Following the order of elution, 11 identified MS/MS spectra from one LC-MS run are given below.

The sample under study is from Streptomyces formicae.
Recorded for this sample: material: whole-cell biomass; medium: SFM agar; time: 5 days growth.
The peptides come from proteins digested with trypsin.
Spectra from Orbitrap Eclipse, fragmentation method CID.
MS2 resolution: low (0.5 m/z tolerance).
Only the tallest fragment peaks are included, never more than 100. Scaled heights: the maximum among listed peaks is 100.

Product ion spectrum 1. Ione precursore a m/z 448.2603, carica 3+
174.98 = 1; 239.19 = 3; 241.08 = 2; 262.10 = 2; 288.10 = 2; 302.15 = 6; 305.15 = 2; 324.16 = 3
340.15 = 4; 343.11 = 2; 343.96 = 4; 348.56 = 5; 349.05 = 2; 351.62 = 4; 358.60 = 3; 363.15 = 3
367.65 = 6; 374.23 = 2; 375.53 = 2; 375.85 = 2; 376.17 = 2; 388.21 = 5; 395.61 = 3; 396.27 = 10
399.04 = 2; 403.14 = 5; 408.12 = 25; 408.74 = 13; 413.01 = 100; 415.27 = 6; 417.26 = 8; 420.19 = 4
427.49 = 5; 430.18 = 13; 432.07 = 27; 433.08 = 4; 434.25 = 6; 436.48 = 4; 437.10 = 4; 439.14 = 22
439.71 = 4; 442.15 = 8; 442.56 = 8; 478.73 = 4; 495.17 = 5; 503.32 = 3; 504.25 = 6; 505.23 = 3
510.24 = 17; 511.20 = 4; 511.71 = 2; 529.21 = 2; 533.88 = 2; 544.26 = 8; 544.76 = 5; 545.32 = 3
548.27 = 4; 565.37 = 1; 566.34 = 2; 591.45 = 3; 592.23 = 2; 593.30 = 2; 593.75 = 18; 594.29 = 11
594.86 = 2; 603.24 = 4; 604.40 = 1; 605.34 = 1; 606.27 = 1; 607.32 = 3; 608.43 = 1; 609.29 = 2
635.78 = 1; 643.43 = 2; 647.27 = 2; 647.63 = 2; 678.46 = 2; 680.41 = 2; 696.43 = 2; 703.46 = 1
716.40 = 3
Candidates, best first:
  [TMTpro]-TAAVSVATYR, 90%
PTMs: a TMTpro tag on the N-terminus; Precursor mass error: +1.0 ppm; From protein: Transcriptional regulator, GntR family (KY5_0416c, A0A291Q1S3); Measured neutral mass: 1341.759 Da
Peak labels:
  408.74 b6-H2O^2 or b6-NH3^2
  417.26 b6^2
  439.14 y3
  442.56 parent-H2O^3
  510.24 y4
  511.20 y4 13C
  548.27 b3
  647.27 b4

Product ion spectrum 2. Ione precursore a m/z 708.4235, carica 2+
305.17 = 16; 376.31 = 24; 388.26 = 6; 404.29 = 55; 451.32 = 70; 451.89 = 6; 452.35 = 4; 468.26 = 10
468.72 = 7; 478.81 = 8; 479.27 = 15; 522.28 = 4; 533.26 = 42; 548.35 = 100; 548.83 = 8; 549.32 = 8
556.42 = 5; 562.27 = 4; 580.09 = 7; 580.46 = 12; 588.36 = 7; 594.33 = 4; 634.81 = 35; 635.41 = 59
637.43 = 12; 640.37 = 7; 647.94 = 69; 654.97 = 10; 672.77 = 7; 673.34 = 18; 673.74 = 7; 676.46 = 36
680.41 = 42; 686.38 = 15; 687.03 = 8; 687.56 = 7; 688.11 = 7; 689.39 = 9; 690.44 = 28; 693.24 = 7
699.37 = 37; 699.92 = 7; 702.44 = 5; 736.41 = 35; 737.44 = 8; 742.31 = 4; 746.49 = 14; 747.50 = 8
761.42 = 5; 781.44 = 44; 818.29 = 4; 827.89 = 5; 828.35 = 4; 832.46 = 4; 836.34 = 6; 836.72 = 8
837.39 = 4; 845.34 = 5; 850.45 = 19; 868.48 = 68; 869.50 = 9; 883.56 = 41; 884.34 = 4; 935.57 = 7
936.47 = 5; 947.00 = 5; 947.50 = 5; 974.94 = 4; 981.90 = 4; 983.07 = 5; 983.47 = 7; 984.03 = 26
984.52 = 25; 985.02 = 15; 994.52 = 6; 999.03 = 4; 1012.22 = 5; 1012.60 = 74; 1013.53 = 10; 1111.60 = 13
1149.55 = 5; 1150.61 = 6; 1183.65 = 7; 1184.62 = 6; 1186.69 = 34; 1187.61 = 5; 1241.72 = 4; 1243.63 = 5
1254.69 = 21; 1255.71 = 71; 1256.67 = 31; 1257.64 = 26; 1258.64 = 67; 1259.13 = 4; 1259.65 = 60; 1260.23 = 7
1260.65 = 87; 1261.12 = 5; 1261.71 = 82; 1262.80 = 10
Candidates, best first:
  [TMTpro]-VEFTSPK[TMTpro], 99%
PTMs: a TMTpro tag on the N-terminus and a TMTpro tag on K7; Precursor mass error: +0.5 ppm; From protein: Low molecular weight antigen MTB12-like C-terminal domain-containing protein (KY5_1647c, A0A291Q5A2); Measured neutral mass: 1414.832 Da
Peak labels:
  376.31 a1
  404.29 b1
  451.32 y1
  533.26 b2
  548.35 y2
  635.41 y3
  680.41 b3
  699.37 parent-H2O^2
  736.41 y4
  737.44 y4 13C
  781.44 b4
  850.45 b5-H2O
  868.48 b5
  869.50 b5 13C
  883.56 y5
  947.50 b6-H2O
  994.52 y6-H2O
  1012.60 y6
  1013.53 y6 13C

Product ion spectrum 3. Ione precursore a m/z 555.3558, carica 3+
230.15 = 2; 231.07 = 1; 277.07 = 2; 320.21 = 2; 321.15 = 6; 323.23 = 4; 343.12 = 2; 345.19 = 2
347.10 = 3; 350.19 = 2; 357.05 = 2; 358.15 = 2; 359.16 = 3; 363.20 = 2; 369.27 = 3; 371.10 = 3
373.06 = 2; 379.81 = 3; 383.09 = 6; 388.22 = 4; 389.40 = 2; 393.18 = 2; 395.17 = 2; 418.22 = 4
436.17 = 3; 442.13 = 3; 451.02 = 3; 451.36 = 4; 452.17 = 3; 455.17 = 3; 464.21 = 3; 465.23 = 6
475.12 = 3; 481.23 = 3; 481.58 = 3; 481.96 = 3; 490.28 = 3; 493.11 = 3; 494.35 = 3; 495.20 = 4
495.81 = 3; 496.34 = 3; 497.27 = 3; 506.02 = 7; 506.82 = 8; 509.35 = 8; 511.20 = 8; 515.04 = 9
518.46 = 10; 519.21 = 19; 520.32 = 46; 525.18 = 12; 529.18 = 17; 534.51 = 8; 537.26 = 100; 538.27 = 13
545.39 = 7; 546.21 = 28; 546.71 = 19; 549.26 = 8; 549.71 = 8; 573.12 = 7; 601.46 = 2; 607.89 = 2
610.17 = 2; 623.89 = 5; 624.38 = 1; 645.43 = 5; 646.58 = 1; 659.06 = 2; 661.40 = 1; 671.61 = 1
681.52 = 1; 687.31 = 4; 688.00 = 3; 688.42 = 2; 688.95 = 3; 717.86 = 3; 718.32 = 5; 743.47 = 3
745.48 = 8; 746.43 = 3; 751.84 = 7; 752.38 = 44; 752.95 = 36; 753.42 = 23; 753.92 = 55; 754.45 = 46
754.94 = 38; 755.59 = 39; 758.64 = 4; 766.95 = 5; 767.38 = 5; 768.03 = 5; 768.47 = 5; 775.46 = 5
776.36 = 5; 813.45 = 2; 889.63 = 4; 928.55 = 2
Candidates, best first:
  [TMTpro]-IINMLPAK[TMTpro]R, 90%
PTMs: a TMTpro tag on the N-terminus and a TMTpro tag on K8; Precursor mass error: -0.5 ppm; From protein: RNA helicase (KY5_5274c, A0A291QFB0); Measured neutral mass: 1663.046 Da
Peak labels:
  418.22 b1
  520.32 b7-H2O^2
  529.18 b7^2
  549.26 parent-H2O^3
  645.43 b3
  646.58 b3 13C
  775.46 y4
  889.63 b5

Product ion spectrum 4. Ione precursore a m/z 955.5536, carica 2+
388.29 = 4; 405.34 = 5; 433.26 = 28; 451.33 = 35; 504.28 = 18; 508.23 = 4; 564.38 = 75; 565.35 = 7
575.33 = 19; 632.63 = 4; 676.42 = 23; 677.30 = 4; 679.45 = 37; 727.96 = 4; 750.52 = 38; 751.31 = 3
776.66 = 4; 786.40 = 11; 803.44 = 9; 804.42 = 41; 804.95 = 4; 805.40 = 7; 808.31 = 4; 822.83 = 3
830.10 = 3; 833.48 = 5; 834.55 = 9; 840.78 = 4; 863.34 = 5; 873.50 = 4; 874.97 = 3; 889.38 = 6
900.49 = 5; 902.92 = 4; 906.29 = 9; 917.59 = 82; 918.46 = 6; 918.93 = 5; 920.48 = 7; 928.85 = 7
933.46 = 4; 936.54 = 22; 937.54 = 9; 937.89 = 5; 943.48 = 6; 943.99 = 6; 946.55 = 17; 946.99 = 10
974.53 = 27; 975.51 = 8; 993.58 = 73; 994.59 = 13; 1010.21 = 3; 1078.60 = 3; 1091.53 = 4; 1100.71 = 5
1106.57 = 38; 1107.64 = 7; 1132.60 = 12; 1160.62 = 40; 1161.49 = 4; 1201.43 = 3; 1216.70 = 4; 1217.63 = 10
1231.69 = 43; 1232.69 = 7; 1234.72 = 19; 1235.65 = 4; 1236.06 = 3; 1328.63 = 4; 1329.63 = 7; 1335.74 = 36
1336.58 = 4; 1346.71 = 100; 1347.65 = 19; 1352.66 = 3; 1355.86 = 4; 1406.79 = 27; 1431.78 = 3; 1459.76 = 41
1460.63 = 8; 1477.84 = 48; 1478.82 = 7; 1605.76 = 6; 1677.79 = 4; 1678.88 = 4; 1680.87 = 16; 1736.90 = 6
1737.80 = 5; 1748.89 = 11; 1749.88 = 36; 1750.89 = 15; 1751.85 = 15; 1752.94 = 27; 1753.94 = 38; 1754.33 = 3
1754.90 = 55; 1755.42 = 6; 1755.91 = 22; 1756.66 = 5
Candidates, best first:
  [TMTpro]-QAATQLGWADLK[TMTpro], 99%
PTMs: a TMTpro tag on the N-terminus and a TMTpro tag on K12; Precursor mass error: +0.4 ppm; From protein: Aminopeptidase (KY5_1803c, A0A291Q4Z8); Measured neutral mass: 1909.093 Da
Peak labels:
  405.34 a1
  433.26 b1
  451.33 y1
  504.28 b2
  564.38 y2
  565.35 y2 13C
  575.33 b3
  676.42 b4
  677.30 b4 13C
  679.45 y3
  750.52 y4
  786.40 b5-H2O
  804.42 b5
  900.49 b6-NH3
  917.59 b6
  936.54 y5
  937.54 y5 13C
  946.55 parent-H2O^2
  974.53 b7
  993.58 y6
  994.59 y6 13C
  1106.57 y7
  1107.64 y7 13C
  1132.60 a8
  1160.62 b8
  1161.49 b8 13C
  1216.70 y8-H2O
  1217.63 y8-NH3
  1231.69 b9
  1232.69 b9 13C
  1234.72 y8
  1235.65 y8 13C
  1328.63 b10-H2O
  1329.63 b10-NH3
  1335.74 y9
  1336.58 y9 13C
  1346.71 b10
  1347.65 b10 13C
  1406.79 y10
  1431.78 a11
  1459.76 b11
  1460.63 b11 13C
  1477.84 y11
  1478.82 y11 13C

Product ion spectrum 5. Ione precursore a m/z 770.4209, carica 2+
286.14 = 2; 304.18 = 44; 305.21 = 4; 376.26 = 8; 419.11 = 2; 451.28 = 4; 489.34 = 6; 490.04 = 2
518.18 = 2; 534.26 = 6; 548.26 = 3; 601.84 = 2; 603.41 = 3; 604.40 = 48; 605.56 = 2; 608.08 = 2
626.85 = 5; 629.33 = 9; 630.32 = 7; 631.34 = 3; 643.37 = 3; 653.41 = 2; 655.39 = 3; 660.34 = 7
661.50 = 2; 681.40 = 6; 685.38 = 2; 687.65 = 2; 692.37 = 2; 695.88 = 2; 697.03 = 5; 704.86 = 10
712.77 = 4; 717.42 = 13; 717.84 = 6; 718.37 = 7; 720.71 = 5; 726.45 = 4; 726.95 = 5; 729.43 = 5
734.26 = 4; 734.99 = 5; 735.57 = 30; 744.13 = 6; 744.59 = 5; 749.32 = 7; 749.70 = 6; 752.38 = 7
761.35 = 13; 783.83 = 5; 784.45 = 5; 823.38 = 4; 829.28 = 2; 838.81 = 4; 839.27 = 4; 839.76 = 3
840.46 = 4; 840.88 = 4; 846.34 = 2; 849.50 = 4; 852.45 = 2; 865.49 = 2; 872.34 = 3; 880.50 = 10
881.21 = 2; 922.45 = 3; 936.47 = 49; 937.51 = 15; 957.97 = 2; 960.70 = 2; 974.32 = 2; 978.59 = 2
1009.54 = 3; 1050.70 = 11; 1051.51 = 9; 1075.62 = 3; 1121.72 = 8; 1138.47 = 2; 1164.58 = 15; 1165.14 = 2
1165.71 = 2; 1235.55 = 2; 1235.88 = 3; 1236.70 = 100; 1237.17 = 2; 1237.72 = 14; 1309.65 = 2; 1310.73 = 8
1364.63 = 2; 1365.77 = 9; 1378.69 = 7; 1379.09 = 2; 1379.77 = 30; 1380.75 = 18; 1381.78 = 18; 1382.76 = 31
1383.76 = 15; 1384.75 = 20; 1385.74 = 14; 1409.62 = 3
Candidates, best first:
  [TMTpro]-ALDLYGLADER, 99%
PTMs: a TMTpro tag on the N-terminus; Precursor mass error: +0.5 ppm; From protein: Glycerol kinase (KY5_7303, A0A291QKV0); Measured neutral mass: 1538.827 Da
Peak labels:
  304.18 y2
  376.26 b1
  419.11 y3
  489.34 b2
  603.41 y5
  604.40 b3
  605.56 b3 13C
  643.37 y6-NH3
  660.34 y6
  661.50 y6 13C
  717.42 b4
  761.35 parent-H2O^2
  823.38 y7
  880.50 b5
  936.47 y8
  1050.70 b7
  1051.51 y9
  1121.72 b8
  1164.58 y10
  1236.70 b9
  1365.77 b10

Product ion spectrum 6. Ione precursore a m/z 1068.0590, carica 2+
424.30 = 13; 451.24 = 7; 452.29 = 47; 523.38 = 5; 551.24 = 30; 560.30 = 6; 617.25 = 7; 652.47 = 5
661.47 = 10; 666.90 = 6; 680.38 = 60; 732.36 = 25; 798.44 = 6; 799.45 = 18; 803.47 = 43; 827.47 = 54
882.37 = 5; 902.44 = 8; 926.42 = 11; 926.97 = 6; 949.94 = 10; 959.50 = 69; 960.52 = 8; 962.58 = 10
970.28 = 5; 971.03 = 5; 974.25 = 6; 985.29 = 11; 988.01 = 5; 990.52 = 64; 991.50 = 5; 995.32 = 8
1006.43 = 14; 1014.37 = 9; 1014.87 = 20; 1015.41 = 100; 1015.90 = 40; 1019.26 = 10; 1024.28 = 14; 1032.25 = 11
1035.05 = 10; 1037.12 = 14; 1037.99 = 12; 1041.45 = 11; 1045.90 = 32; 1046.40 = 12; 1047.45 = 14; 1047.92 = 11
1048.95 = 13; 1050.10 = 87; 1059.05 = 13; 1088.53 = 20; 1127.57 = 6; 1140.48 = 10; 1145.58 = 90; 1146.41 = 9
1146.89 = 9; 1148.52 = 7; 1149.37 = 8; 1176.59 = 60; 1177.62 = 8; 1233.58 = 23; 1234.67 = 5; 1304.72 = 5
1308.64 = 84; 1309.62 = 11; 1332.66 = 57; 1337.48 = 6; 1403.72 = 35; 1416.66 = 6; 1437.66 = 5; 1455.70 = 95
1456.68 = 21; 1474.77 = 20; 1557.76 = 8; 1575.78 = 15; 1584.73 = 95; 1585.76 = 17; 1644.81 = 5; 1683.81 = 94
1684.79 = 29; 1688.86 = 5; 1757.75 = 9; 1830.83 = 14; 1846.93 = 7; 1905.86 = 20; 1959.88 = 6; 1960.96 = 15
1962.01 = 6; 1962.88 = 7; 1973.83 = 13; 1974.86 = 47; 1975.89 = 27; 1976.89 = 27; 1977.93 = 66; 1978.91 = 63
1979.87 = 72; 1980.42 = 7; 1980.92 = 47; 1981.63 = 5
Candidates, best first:
  [TMTpro]-FVEFYGEGVAATSLANR, 99%
PTMs: a TMTpro tag on the N-terminus; Precursor mass error: +0.7 ppm; Measured neutral mass: 2134.103 Da
Peak labels:
  424.30 a1
  452.29 b1
  523.38 a2
  551.24 b2
  560.30 y5
  652.47 a3
  661.47 y6
  680.38 b3
  732.36 y7
  799.45 a4
  803.47 y8
  827.47 b4
  902.44 y9
  959.50 y10
  960.52 y10 13C
  962.58 a5
  990.52 b5
  991.50 b5 13C
  1047.45 b6
  1059.05 parent-H2O^2
  1088.53 y11
  1127.57 y12-H2O
  1145.58 y12
  1146.41 y12 13C
  1148.52 a7
  1176.59 b7
  1177.62 b7 13C
  1233.58 b8
  1234.67 b8 13C
  1304.72 a9
  1308.64 y13
  1309.62 y13 13C
  1332.66 b9
  1403.72 b10
  1437.66 y14-H2O
  1455.70 y14
  1474.77 b11
  1557.76 b12-H2O
  1575.78 b12
  1584.73 y15
  1585.76 y15 13C
  1644.81 b13-H2O
  1683.81 y16
  1684.79 y16 13C
  1846.93 b15
  1960.96 b16
  1962.01 b16 13C

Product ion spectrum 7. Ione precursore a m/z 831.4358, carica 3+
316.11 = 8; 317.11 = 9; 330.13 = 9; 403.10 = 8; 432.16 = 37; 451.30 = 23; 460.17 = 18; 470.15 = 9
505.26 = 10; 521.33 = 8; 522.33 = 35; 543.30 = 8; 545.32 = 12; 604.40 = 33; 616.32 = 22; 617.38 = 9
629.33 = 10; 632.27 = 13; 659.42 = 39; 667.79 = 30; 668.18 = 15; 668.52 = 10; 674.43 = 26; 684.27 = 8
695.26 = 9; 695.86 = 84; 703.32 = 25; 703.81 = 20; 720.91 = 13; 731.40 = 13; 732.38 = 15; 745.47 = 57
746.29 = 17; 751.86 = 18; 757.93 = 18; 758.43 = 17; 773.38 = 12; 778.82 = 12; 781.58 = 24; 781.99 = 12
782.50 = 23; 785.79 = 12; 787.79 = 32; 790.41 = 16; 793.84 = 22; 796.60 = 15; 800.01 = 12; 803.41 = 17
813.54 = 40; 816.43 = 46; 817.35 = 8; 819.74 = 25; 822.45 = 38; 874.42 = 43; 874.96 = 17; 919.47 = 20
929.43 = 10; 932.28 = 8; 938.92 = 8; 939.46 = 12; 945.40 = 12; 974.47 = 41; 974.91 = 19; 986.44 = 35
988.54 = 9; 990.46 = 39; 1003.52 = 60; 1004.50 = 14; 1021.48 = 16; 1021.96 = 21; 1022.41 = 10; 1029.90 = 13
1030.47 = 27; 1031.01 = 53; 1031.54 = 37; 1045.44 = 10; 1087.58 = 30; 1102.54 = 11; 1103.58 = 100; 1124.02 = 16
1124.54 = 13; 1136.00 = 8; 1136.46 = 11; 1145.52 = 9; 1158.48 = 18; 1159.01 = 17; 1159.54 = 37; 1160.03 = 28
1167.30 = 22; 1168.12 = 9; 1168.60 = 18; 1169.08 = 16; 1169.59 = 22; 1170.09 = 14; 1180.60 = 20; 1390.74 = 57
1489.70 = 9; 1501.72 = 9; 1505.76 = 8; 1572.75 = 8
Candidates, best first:
  [TMTpro]-AAAGVAEEPYAAGTLAEALDAAR, 90%
PTMs: a TMTpro tag on the N-terminus; Precursor mass error: -0.9 ppm; From protein: N-formylglutamate deformylase (KY5_3792c, A0A291QAI3); Measured neutral mass: 2491.286 Da
Peak labels:
  317.11 y3
  432.16 y4
  545.32 y5
  616.32 y6
  617.38 y6 13C
  667.79 b11^2
  674.43 b5
  703.32 b12^2
  732.38 b13^2
  816.43 y8
  817.35 y8 13C
  929.43 y9
  939.46 b17^2
  974.47 b18^2
  1003.52 b8
  1004.50 b8 13C
  1030.47 y10
  1031.01 b19^2
  1087.58 y11
  1124.02 b21^2
  1159.54 b22^2
  1489.70 y15

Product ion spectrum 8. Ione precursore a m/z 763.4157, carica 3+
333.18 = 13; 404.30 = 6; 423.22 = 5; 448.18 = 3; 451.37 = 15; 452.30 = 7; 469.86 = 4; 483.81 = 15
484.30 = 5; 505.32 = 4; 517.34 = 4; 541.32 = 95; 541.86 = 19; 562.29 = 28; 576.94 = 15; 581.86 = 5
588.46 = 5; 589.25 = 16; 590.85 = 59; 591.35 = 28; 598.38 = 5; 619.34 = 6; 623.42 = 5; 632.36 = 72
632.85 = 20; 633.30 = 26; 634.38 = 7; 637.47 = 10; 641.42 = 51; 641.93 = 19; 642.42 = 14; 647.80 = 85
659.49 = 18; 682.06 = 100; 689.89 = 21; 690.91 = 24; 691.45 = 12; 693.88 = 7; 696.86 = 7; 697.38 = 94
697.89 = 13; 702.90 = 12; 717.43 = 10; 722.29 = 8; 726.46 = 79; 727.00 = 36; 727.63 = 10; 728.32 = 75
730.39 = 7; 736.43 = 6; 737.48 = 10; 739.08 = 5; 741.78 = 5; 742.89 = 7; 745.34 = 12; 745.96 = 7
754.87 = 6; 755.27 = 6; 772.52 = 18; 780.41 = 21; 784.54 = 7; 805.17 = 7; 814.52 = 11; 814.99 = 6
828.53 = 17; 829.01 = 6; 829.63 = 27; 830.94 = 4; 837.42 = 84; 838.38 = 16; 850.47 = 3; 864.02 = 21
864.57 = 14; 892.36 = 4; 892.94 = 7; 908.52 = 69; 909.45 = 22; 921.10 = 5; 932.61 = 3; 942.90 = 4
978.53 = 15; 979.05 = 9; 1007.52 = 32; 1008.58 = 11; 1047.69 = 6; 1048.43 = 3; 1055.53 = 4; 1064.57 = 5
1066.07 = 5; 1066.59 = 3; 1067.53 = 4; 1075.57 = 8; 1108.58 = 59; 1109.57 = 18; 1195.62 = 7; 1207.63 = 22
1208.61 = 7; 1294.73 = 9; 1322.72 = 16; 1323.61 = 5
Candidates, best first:
  [TMTpro]-VLAALGHDVTVAGFAGGDTGR, 99%
PTMs: a TMTpro tag on the N-terminus; Precursor mass error: +0.3 ppm; From protein: 1-phosphofructokinase (KY5_3682, A0A291QA80); Measured neutral mass: 2287.225 Da
Peak labels:
  333.18 y3
  404.30 b1
  448.18 y4
  483.81 b7^2
  505.32 y5
  517.34 b2
  541.32 b8^2
  562.29 y6
  588.46 b3
  590.85 b9^2
  632.36 b10-H2O^2
  633.30 y7
  634.38 y7 13C
  641.42 b10^2 or b4-H2O
  659.49 b4
  682.06 b11-H2O^2
  690.91 b11^2
  717.43 b12-H2O^2
  726.46 b12^2
  730.39 y15^2
  772.52 b5
  780.41 y8
  828.53 b14^2
  829.63 b6
  837.42 y9
  838.38 y9 13C
  864.02 b15^2
  908.52 y10
  909.45 y10 13C
  921.10 b17^2
  978.53 b18^2
  1007.52 y11
  1008.58 y11 13C
  1108.58 y12
  1109.57 y12 13C
  1207.63 y13
  1208.61 y13 13C
  1322.72 y14
  1323.61 y14 13C

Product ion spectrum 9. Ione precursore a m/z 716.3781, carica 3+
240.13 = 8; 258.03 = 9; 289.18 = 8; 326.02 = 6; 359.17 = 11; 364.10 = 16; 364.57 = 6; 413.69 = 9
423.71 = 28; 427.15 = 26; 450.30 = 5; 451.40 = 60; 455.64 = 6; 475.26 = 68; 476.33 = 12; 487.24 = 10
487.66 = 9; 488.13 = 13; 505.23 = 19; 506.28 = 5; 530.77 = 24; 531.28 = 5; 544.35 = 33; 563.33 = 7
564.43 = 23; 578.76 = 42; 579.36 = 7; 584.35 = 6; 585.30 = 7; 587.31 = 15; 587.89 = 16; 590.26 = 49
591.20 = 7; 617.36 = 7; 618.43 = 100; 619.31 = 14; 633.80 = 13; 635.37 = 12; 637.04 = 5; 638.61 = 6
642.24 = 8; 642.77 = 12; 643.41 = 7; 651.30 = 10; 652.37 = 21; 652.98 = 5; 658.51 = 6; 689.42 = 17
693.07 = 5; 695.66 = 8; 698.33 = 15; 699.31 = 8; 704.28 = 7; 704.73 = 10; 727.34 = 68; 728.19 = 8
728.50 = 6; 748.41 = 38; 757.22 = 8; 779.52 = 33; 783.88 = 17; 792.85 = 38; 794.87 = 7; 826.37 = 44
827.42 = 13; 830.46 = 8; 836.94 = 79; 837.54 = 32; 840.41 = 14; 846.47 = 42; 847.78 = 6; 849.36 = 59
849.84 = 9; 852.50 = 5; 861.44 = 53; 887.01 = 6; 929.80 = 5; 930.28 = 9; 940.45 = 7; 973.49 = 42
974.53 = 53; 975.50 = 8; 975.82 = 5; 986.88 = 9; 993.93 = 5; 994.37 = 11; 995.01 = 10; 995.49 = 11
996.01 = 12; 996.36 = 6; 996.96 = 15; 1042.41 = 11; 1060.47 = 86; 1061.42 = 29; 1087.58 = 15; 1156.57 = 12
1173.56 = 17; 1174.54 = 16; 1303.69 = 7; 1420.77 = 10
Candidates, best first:
  [TMTpro]-AELVEQLSFVHDWGGR, 99%
PTMs: a TMTpro tag on the N-terminus; Precursor mass error: -0.3 ppm; From protein: Methyltransferase, putative (KY5_0156c, A0A291Q106); Measured neutral mass: 2146.112 Da
Peak labels:
  289.18 y3
  413.69 y7^2
  475.26 y4
  476.33 y4 13C
  487.24 y8^2 or b2-H2O
  505.23 b2
  506.28 b2 13C
  530.77 y9^2
  544.35 b7^2
  587.31 y10^2
  590.26 y5
  591.20 y5 13C
  618.43 b3
  619.31 b3 13C
  651.30 y11^2
  652.37 b9-H2O^2
  689.42 a4
  727.34 y6
  728.19 y6 13C
  779.52 b11^2
  826.37 y7
  827.42 y7 13C
  836.94 b12^2
  846.47 b5
  930.28 b13^2
  973.49 y8
  974.53 b6
  975.50 b6 13C
  986.88 b15^2
  1060.47 y9
  1061.42 y9 13C
  1087.58 b7
  1156.57 y10-NH3 or b8-H2O
  1173.56 y10
  1174.54 y10 13C
  1303.69 b9-H2O
  1420.77 b10

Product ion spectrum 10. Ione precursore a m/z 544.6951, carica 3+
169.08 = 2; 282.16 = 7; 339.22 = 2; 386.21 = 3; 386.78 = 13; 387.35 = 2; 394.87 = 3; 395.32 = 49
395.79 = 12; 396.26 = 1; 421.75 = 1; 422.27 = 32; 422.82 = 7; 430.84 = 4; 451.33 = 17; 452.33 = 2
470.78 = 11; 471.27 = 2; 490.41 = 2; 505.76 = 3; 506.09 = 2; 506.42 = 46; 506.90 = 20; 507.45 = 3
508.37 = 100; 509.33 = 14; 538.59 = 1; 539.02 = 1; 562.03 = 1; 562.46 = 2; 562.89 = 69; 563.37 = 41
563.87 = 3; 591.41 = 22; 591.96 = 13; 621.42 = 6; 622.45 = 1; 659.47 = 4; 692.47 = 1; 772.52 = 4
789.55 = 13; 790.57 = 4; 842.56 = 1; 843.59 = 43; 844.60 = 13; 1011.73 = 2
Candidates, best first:
  [TMTpro]-LAAVLAPALGK[TMTpro], 99%
PTMs: a TMTpro tag on the N-terminus and a TMTpro tag on K11; Precursor mass error: +0.2 ppm; From protein: 3-carboxy-cis,cis-muconate cycloisomerase (KY5_6723, A0A291QJ53); Measured neutral mass: 1631.063 Da
Peak labels:
  386.78 b5^2
  395.32 y5^2
  422.27 b6^2
  430.84 y6^2
  451.33 y1
  452.33 y1 13C
  470.78 b7^2
  506.42 b8^2
  508.37 y2
  509.33 y2 13C
  562.89 b9^2
  591.41 b10^2
  621.42 y3
  622.45 y3 13C
  659.47 b4
  692.47 y4
  772.52 b5
  789.55 y5
  790.57 y5 13C
  843.59 b6
  844.60 b6 13C
  1011.73 b8

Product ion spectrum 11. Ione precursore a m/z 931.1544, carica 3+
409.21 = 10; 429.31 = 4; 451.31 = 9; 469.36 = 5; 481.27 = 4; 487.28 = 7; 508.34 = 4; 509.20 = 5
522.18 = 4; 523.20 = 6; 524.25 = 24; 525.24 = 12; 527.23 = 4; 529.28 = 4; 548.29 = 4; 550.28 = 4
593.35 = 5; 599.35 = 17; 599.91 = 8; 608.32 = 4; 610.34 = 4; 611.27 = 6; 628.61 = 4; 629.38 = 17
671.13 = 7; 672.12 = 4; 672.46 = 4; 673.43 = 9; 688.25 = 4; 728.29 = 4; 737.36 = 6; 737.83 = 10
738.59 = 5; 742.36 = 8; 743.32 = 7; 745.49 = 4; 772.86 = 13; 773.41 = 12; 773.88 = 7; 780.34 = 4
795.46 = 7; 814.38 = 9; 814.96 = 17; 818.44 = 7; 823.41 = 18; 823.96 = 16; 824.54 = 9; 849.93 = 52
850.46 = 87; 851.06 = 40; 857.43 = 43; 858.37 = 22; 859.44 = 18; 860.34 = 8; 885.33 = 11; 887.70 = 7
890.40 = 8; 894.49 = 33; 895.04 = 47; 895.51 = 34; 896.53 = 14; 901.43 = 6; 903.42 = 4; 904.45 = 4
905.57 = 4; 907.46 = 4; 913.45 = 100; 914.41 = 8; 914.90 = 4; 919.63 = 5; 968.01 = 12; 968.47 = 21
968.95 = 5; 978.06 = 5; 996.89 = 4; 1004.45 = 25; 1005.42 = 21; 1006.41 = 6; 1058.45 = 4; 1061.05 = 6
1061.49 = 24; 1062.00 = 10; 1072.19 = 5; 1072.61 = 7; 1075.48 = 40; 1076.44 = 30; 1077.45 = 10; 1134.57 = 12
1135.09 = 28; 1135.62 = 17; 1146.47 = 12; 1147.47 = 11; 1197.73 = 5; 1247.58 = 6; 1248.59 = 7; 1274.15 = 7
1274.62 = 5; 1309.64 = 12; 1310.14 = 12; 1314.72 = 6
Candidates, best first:
  [TMTpro]-ALLAALASTVEEATAAFDAFDYAR, 90%
PTMs: a TMTpro tag on the N-terminus; Precursor mass error: +0.5 ppm; From protein: valine--tRNA ligase (KY5_7018, A0A291QKJ7); Measured neutral mass: 2790.441 Da
Peak labels:
  409.21 y3
  524.25 y4
  673.43 b4
  742.36 y6
  772.86 b13^2
  823.41 b14^2
  849.93 b15-H2O^2
  857.43 y7
  858.37 y7 13C
  894.49 b16^2
  968.01 y18^2 or b17^2
  1004.45 y8
  1058.45 y9-NH3
  1061.05 b19^2
  1075.48 y9
  1076.44 y9 13C
  1135.09 b20^2
  1146.47 y10
  1197.73 b10-H2O
  1247.58 y11
  1309.64 b23^2